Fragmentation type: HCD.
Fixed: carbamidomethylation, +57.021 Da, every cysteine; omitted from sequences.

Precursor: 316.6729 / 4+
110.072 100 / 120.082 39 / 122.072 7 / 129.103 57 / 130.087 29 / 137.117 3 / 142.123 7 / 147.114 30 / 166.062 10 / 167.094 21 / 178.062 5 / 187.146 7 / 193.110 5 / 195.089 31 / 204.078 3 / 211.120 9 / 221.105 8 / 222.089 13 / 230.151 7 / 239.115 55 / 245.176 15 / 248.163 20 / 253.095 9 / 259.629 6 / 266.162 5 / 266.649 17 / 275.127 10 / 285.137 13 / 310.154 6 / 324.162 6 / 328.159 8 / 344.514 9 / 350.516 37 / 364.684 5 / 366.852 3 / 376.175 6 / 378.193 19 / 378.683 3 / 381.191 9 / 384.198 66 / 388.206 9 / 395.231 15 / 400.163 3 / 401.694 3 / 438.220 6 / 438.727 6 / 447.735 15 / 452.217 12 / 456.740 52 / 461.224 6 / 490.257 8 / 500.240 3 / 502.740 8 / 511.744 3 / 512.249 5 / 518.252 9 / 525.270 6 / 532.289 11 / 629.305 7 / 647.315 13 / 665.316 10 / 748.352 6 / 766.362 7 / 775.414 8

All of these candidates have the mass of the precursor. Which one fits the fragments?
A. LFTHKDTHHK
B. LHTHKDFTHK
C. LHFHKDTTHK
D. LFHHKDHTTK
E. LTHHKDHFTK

E. Matched b and y ion counts: 3 for A, 10 for B, 3 for C, 3 for D and 13 for E.

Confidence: 99%
Peak identities: y1 at 147.114, y2 at 248.163, y3 at 395.231, y4 at 532.289, y4(2+) at 266.649, y5 at 647.315, y5(2+) at 324.162, y6 at 775.414, y6(2+) at 388.206, y7(2+) at 456.740, y8(2+) at 525.270, y8(3+) at 350.516, y9(3+) at 384.198, y1-H2O at 129.103, y1-NH3 at 130.087, y2-H2O at 230.151, y5-H2O at 629.305, y7-H2O(2+) at 447.735, a2 at 187.146, internal-TH-CO at 211.120, internal-TH-H2O at 221.105, internal-TH at 239.115, internal-DH at 253.095, internal-HK at 266.162, internal-HH at 275.127, internal-HF at 285.137, internal-THH at 376.175, internal-HKD at 381.191, internal-DHF at 400.163, internal-HHKD at 518.252, H immonium at 110.072, F immonium at 120.082